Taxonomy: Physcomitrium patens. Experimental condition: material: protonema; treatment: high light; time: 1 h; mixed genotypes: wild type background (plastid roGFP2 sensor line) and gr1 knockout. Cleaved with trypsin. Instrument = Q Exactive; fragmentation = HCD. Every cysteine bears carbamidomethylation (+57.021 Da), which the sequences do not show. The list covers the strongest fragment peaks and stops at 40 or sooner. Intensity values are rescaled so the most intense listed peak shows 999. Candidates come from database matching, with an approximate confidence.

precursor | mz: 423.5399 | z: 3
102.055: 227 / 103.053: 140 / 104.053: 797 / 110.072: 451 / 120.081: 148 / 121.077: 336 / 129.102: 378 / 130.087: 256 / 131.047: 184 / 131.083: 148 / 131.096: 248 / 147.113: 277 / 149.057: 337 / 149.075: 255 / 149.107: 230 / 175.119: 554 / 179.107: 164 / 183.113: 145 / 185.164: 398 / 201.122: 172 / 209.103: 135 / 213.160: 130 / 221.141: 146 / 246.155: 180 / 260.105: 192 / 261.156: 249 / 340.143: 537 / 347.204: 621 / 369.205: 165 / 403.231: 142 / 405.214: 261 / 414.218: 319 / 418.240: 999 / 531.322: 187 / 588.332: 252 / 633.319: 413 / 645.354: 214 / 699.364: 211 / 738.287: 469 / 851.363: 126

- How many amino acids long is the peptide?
  12 residues long.

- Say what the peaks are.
  102.055 Imm-E, 104.053 Imm-M, 110.072 Imm-H, 175.119 y1, 209.103 internal AH, 246.155 y2, 340.143 b3, 347.204 y3, 418.240 y4, 531.322 y5, 738.287 b7, 851.363 b8

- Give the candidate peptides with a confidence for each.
  MAHPDGELATAR (99%)

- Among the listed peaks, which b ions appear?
  b3, b7 and b8.